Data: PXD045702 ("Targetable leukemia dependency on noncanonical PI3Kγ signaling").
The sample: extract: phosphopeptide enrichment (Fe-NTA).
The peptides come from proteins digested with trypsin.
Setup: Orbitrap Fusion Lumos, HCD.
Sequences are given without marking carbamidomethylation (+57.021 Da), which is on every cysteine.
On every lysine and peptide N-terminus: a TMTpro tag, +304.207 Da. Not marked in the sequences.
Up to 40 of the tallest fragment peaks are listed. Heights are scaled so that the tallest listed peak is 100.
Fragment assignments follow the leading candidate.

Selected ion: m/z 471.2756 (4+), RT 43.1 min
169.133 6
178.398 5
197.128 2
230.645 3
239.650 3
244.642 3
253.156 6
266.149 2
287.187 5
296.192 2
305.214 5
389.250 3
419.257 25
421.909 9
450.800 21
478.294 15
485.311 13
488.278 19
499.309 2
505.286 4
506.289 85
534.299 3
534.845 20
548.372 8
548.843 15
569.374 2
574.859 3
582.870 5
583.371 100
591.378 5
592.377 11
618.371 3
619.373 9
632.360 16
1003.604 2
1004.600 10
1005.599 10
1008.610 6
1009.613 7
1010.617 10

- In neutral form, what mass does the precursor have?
  That works out to 1881.073 Da: (m/z − 1.00728) × 4.

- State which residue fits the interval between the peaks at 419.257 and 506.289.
  The separation is 87.032, consistent with serine (S) at residue mass 87.032.

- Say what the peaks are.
  548.372 is y2 +PK | 450.800 is y5++ +PVR | 534.299 is y6++ +S(+79.97) | 632.360 is y8++ +PV | 421.909 is y8+++ | 419.257 is b1 +N | 506.289 is b2 +S | 619.373 is b3 +I | 485.311 is y6-H3PO4++ | 534.845 is y7-H3PO4++ | 583.371 is y8-H3PO4++ | 488.278 is b2-H2O | 478.294 is a2 | 591.378 is a3 | 169.133 is internal PV-CO | 197.128 is internal PV | 305.214 is tag ion

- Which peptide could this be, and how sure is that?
  NSIPVS(+79.97)PVRPK
Confidence: 99%

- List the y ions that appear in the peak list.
  y2, y5, y6 and y8.

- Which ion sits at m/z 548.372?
  The ion y2 accounts for m/z 548.372: the last 2 residues (PK), charge 1+.